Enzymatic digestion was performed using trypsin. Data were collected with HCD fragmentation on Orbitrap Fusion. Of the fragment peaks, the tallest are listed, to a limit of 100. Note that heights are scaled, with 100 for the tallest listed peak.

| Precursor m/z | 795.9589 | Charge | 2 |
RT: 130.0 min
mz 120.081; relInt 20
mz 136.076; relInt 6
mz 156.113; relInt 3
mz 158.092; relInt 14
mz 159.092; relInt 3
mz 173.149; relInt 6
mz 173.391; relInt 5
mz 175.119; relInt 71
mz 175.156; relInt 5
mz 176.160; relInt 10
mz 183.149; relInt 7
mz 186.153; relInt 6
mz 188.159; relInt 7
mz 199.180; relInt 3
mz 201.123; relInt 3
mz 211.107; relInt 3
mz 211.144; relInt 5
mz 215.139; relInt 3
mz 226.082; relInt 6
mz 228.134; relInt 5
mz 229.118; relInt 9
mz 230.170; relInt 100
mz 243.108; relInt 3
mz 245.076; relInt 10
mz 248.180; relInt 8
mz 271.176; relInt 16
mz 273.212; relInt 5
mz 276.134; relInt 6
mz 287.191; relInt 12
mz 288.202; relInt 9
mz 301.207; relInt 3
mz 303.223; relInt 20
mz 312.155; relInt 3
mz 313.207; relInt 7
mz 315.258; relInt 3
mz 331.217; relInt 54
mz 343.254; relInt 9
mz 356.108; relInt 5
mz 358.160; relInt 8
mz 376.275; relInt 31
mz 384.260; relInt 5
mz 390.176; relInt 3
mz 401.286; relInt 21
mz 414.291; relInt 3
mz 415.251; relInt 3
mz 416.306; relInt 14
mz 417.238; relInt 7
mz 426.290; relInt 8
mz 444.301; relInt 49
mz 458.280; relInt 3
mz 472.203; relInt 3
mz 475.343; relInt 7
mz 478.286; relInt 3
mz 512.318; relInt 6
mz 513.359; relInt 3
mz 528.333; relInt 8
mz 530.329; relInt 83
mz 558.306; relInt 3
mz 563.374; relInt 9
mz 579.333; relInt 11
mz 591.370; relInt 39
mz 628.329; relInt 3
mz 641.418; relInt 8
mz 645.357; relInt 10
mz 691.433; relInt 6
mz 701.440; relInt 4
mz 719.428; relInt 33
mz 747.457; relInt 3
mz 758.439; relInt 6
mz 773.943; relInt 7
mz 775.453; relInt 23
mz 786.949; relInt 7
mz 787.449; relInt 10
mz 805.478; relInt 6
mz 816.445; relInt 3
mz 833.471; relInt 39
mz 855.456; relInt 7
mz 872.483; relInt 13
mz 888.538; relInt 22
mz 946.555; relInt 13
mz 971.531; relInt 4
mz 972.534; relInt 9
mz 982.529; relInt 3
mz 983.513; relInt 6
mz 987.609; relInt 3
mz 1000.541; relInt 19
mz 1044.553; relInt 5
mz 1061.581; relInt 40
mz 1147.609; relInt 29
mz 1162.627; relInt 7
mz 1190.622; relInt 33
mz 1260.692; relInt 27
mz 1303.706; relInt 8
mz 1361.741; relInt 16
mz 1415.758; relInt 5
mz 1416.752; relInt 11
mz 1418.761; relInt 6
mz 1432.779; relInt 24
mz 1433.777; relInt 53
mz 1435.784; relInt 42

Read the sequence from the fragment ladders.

The precursor at m/z 795.9589, charge 2+, has a neutral mass of 1589.903 Da.

For the y series, read from the C-terminus and start from water plus a proton (19.018):
y1 175.119: +156.101 = R
y2 288.202: +113.083 = L/I
y3 401.286: +113.084 = L/I
y4 530.329: +129.043 = E
y5 645.357: +115.028 = D
y6 758.439: +113.082 = L/I
y7 872.483: +114.044 = N
y8 1000.541: +128.058 = Q
y9 1147.609: +147.068 = F
y10 1260.692: +113.083 = L/I
Remaining mass between the last y ion and MH+: 330.22 = T with the terminal +229.16

Beginning at a proton (1.007), read the b ions from the N-terminus:
b1 331.217: +330.210 = T with the terminal +229.16
b2 444.301: +113.084 = L/I
b3 591.370: +147.069 = F
b4 719.428: +128.058 = Q
b5 833.471: +114.043 = N
b6 946.555: +113.084 = L/I
b7 1061.581: +115.026 = D
b8 1190.622: +129.041 = E
b9 1303.706: +113.084 = L/I
Between the last b ion and the whole peptide (MH+ - H2O): 269.19 = a gap consistent with L/I + R

(+229.16)-TLFQNIDELLR is the matched peptide, and its calculated mass is 1589.898 Da. Note that the steps do not separate L from I.

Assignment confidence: near certain
Interpreted peaks:
mz,ion
120.081,imm(F)
158.092,y1-NH3
175.119,y1
201.123,int ID-CO
228.134,int NI
229.118,int ID
230.170,intact tag
243.108,int QN
245.076,int DE
271.176,y2-NH3
276.134,int FQ
288.202,y2
303.223,a1
331.217,b1
358.160,int IDE
384.260,y3-NH3
390.176,int FQN
401.286,y3
416.306,a2
426.290,b2-H2O
444.301,b2
472.203,int NIDE
512.318,y4-H2O
530.329,y4
563.374,a3
591.370,b3
628.329,y5-NH3
645.357,y5
691.433,a4
719.428,b4
758.439,y6
786.949,precursor-H2O++
787.449,precursor-NH3++
805.478,a5
816.445,b5-NH3
833.471,b5
855.456,y7-NH3
872.483,y7
946.555,b6
982.529,y8-H2O
983.513,y8-NH3
1000.541,y8
1044.553,b7-NH3
1061.581,b7
1147.609,y9
1162.627,a8
1190.622,b8
1260.692,y10
1303.706,b9